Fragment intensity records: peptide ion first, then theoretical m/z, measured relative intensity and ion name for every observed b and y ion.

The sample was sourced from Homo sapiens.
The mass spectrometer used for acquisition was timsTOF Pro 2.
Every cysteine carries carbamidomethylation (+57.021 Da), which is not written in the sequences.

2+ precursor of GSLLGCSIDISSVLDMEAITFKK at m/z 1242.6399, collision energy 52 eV
m=275.208 h=51 y2
m=371.229 h=29 b4
m=428.250 h=41 b5
m=523.324 h=62 y4
m=588.281 h=29 b6
m=636.408 h=38 y5
m=675.313 h=67 b7
m=707.445 h=40 y6
m=903.424 h=100 b9
m=967.528 h=96 y8
m=1016.508 h=14 b10
m=1195.639 h=16 y10
m=1294.708 h=12 y11
m=1381.740 h=75 y12
m=1468.772 h=27 y13
m=1696.883 h=16 y15

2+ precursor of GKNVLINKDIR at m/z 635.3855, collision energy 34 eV
m=288.203 h=20 y2
m=300.167 h=71 b3
m=399.235 h=32 b4
m=403.230 h=17 y3
m=512.319 h=59 b5
m=531.325 h=32 y4
m=625.403 h=33 b6
m=645.368 h=15 y5
m=758.452 h=17 y6
m=871.536 h=38 y7
m=970.604 h=45 y8
m=982.568 h=39 b9
m=1084.647 h=100 y9
m=1095.652 h=20 b10

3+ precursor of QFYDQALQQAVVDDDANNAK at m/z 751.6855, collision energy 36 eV
m=276.134 h=4 b2
m=332.193 h=17 y3
m=439.198 h=9 b3
m=446.236 h=18 y4
m=517.273 h=10 y5
m=530.749 h=15 y10^2
m=554.225 h=30 b4
m=632.300 h=10 y6
m=682.283 h=15 b5
m=694.326 h=4 y13^2
m=747.327 h=20 y7
m=753.320 h=57 b6
m=786.387 h=22 y15^2
m=850.416 h=32 y16^2
m=862.354 h=35 y8
m=866.404 h=28 b7
m=961.422 h=100 y9
m=994.463 h=12 b8
m=1060.491 h=57 y10
m=1131.528 h=25 y11
m=1193.559 h=30 b10
m=1259.586 h=5 y12
m=1292.627 h=4 b11
m=1387.645 h=25 y13

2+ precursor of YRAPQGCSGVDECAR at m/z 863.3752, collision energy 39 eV
m=391.209 h=14 b3
m=406.187 h=14 y3
m=535.229 h=100 y4
m=650.256 h=44 y5
m=1076.494 h=63 b10
m=1110.430 h=18 y10
m=1191.521 h=74 b11
m=1320.564 h=14 b12
m=1406.579 h=15 y13

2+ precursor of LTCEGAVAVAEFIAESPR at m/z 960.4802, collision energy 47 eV
m=272.172 h=17 y2
m=359.204 h=85 y3
m=488.246 h=60 y4
m=504.212 h=38 b4
m=559.283 h=92 y5
m=561.234 h=42 b5
m=632.271 h=37 b6
m=672.367 h=17 y6
m=731.339 h=63 b7
m=802.376 h=88 b8
m=819.436 h=45 y7
m=901.445 h=62 b9
m=948.479 h=88 y8
m=1019.516 h=100 y9
m=1118.584 h=43 y10
m=1189.621 h=100 y11
m=1288.690 h=100 y12
m=1416.748 h=38 y14

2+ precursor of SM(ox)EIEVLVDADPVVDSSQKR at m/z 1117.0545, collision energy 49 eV
m=303.214 h=100 y2
m=364.117 h=72 b3
m=477.201 h=68 b4
m=605.337 h=68 y5
m=606.244 h=33 b5
m=705.312 h=54 b6
m=720.363 h=40 y6
m=818.396 h=28 b7
m=819.432 h=22 y7
m=917.465 h=53 b8
m=1015.553 h=32 y9
m=1032.492 h=14 b9
m=1103.529 h=78 b10
m=1130.580 h=28 y10
m=1201.617 h=71 y11
m=1218.556 h=61 b11
m=1316.644 h=14 y12
m=1414.677 h=33 b13
m=1415.713 h=14 y13
m=1528.797 h=15 y14
m=1628.772 h=21 b15

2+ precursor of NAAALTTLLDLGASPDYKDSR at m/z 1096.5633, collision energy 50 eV
m=257.124 h=64 b3
m=262.151 h=32 y2
m=328.162 h=75 b4
m=377.178 h=32 y3
m=441.246 h=99 b5
m=505.273 h=51 y4
m=542.293 h=70 b6
m=643.341 h=61 b7
m=668.336 h=68 y5
m=756.425 h=14 b8
m=869.509 h=61 b9
m=880.416 h=80 y7
m=967.448 h=75 y8
m=984.536 h=51 b10
m=1038.485 h=14 y9
m=1095.506 h=90 y10
m=1097.620 h=42 b11
m=1208.591 h=70 y11
m=1312.711 h=61 b14
m=1323.618 h=100 y12
m=1436.702 h=39 y13

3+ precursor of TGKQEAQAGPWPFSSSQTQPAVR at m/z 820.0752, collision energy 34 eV
m=336.195 h=13 y6^2
m=415.230 h=18 b4
m=442.277 h=100 y4
m=484.743 h=38 b10^2
m=544.273 h=25 b5
m=570.336 h=27 y5
m=577.783 h=46 b11^2
m=615.310 h=28 b6
m=626.309 h=50 b12^2
m=652.833 h=64 y12^2
m=671.383 h=25 y6
m=743.360 h=17 b14^2
m=743.368 h=13 b7
m=799.442 h=15 y7
m=814.405 h=26 b8
m=871.427 h=16 b9
m=886.474 h=16 y8
m=894.421 h=7 b17^2
m=922.458 h=7 y17^2
m=973.506 h=23 y9
m=1060.538 h=37 y10
m=1142.553 h=30 b22^2
m=1154.559 h=34 b11
m=1207.607 h=43 y11
m=1304.659 h=30 y12
m=1398.680 h=27 b13

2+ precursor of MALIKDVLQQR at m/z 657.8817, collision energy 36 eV
m=203.085 h=51 b2
m=316.169 h=46 b3
m=544.320 h=36 y4
m=643.389 h=64 y5
m=758.416 h=61 y6
m=886.510 h=100 y7
m=1112.679 h=47 y9

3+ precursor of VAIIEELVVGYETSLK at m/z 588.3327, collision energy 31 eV
m=397.281 h=78 b4
m=448.277 h=48 y4
m=577.319 h=48 y5
m=655.366 h=28 b6
m=740.383 h=77 y6
m=740.401 h=34 y13^2
m=768.450 h=100 b7
m=797.404 h=53 y7
m=867.519 h=36 b8
m=896.472 h=14 y8

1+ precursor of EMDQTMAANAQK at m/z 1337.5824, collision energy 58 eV
m=736.264 h=53 b6
m=807.301 h=51 b7
m=992.381 h=49 b9
m=1063.418 h=63 b10
m=1208.540 h=100 y11